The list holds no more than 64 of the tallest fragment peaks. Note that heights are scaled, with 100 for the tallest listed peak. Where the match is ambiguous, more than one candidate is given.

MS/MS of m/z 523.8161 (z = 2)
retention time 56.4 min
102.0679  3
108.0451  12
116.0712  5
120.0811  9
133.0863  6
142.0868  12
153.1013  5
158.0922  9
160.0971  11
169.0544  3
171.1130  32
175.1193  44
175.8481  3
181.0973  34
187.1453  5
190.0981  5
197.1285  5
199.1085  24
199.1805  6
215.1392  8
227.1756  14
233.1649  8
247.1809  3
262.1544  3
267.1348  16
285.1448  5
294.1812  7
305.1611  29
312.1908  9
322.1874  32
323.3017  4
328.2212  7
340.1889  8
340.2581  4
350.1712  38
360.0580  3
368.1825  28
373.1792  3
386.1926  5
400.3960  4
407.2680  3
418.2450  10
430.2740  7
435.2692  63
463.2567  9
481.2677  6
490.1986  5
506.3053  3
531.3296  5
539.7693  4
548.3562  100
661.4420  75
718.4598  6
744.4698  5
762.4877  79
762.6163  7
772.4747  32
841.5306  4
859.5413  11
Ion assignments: 175.1193 y1+ +R | 548.3562 y4+ +FIL | 661.4420 y5+ +I | 762.4877 y6+ +T | 285.1448 b2+ +(+42.01)-EL | 386.1926 b3+ +T | 158.0922 y1-NH3+ | 531.3296 y4-NH3+ | 267.1348 b2-H2O+ | 368.1825 b3-H2O+ | 481.2677 b4-H2O+ | 187.1453 LT-CO internal | 197.1285 LT-H2O internal | 199.1805 IL-CO internal | 215.1392 LT internal | 227.1756 IL internal | 328.2212 LTI internal | 120.0811 immonium F
Peptide: (+42.01)-ELTIFILR
ID confidence: more likely than not
Runners-up: (+42.01)-ELTIIFLR - less likely
The peaks leave doubt about the order of one residue pair.
Observed mass: 1045.618 Da

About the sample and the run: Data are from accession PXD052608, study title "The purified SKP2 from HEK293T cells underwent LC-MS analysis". Material from Homo sapiens was analysed. The sample: strain: HEK293T; material: cell lysate immunoprecipitate; time: 48 h post transfection. Digested with trypsin. The data were collected using HCD fragmentation.